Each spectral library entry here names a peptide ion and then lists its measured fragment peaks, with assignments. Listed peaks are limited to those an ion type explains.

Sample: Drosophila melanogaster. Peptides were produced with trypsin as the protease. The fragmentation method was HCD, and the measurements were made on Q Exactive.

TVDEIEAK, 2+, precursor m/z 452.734
102.055;3% = immonium E
129.102;7% = y1-H2O+
130.086;6% = y1-NH3+
147.113;10% = y1+
173.128;100% = a2+
183.113;2% = b2-H2O+
201.087;2% = internal-EA
201.123;12% = b2+
215.139;8% = internal-EI-CO
217.082;2% = internal-DE-CO
225.123;2% = internal-EI-H2O
243.135;1% = internal-EI
245.076;10% = internal-DE
314.172;2% = internal-IEA
316.150;1% = b3+
442.267;1% = y4-H2O+
460.276;4% = y4+
571.307;2% = y5-H2O+
589.320;6% = y5+
704.346;35% = y6+
Estimated probability: 95%